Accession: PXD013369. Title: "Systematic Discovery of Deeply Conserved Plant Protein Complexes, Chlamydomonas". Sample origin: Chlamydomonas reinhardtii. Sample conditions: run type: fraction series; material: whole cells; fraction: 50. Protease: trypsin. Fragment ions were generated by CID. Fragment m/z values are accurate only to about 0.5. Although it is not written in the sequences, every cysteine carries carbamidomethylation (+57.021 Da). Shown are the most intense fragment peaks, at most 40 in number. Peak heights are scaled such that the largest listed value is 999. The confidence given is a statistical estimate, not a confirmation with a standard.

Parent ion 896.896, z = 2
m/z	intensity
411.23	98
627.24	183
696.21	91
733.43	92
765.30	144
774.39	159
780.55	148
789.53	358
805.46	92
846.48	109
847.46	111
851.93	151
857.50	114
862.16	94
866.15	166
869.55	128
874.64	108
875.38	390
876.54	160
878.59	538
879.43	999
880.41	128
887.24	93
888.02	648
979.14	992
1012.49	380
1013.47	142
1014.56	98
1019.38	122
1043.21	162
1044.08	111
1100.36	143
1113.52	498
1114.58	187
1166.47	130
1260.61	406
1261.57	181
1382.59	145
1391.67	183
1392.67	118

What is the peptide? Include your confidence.
TNGEMFTHTFSETYK
Probability correct: 99%

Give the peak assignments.
888.02 = parent-H2O++; 1113.52 = y9+; 1260.61 = y10+; 875.38 = y7+; 1012.49 = y8+; 789.53 = y13++; 1114.58 = y9+ isotope; 627.24 = y5+; 1391.67 = y11+; 1261.57 = y10+ isotope; 876.54 = y7+ isotope; 774.39 = y6+; 780.55 = y13-H2O++; 1382.59 = b12+; 1013.47 = y8+ isotope; 1166.47 = b10+; 1019.38 = b9+; 1392.67 = y11+ isotope; 857.50 = y7-H2O+; 846.48 = y14++; 411.23 = y3+

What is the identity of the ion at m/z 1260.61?
m/z 1260.61 is y10+: the last 10 residues (FTHTFSETYK), charge 1+.

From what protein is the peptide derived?
F-ATPase gamma subunit (CHLRE_15g635850v5, A0A2K3CWG2), residues 160 to 174.